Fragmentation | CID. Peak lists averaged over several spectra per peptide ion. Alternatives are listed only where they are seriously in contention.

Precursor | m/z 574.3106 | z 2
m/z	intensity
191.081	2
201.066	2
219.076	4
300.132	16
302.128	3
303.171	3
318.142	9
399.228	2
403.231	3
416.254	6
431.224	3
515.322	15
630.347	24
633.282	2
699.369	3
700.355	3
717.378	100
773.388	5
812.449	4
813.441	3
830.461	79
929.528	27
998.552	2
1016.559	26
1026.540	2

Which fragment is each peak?
  303.171 y2
  416.254 y3
  515.322 y4
  630.347 y5
  717.378 y6
  830.461 y7
  929.528 y8
  1016.559 y9
  219.076 b2
  318.142 b3
  431.224 b4
  633.282 b6
  399.228 y3-NH3
  699.369 y6-H2O
  700.355 y6-NH3
  812.449 y7-H2O
  813.441 y7-NH3
  998.552 y9-H2O
  201.066 b2-H2O
  300.132 b3-H2O
  191.081 a2
  403.231 a4
  302.128 internal-SDV

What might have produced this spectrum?
MSVLSDVLQR
Estimated confidence: confident, 99%
Alternative assignments: none in contention

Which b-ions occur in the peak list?
b2, b3, b4 and b6.

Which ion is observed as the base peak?
The ion y6 accounts for m/z 717.378: the last 6 residues (SDVLQR), charge 1+.